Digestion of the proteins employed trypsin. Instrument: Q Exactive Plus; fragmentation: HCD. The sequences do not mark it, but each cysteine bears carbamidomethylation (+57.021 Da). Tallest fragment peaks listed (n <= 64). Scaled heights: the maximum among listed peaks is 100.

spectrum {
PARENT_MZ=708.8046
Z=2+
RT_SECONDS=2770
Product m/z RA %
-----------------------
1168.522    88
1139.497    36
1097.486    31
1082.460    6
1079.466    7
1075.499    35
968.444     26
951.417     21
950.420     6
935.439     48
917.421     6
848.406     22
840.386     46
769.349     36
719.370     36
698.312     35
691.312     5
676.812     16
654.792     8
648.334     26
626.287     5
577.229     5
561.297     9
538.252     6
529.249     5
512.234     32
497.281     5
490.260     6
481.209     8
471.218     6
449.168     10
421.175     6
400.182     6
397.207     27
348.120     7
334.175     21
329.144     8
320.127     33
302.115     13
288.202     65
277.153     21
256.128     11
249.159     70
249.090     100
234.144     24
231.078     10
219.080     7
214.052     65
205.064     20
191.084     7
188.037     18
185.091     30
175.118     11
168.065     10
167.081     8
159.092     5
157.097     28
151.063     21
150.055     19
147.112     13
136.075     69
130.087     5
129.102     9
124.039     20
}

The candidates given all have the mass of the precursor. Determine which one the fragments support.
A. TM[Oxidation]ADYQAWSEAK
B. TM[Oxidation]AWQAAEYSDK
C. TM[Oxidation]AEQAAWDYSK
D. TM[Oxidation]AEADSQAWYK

TM[Oxidation]AEQAAWDYSK, choice C. The b and y ions that match come to 5 for A, 6 for B, 14 for C and 7 for D.

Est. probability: 90%
Peak labels: 129.10 (y1-H2O) | 130.09 (y1-NH3) | 136.08 (Imm-Y) | 147.11 (y1) | 159.09 (Imm-W) | 185.09 (b2-CH4SO) | 191.08 (internal M[Oxidation]A-CO) | 219.08 (internal M[Oxidation]A) | 231.08 (b2-H2O) | 234.14 (y2) | 249.09 (b2) | 256.13 (b3-CH4SO) | 302.12 (b3-H2O) | 320.13 (b3) | 329.14 (internal AEQ) | 348.12 (internal M[Oxidation]AE) | 397.21 (y3) | 400.18 (internal AEQA) | 421.18 (a4) | 449.17 (b4) | 512.23 (y4) | 577.23 (b5) | 676.81 (prec-CH4SO^2) | 698.31 (y5) | 769.35 (y6) | 840.39 (y7) | 951.42 (y8-NH3) | 968.44 (y8) | 1097.49 (y9) | 1168.52 (y10)
Likely interfering peptide: YLGM[Oxidation]SEASASDIR (2+, m/z 708.33): 175.12 (y1) | 277.15 (b2) | 288.20 (y2) | 334.18 (b3) | 481.21 (b4) | 490.26 (y4) | 561.30 (y5) | 648.33 (y6) | 719.37 (y7) | 848.41 (y8) | 935.44 (y9) | 1139.50 (y11)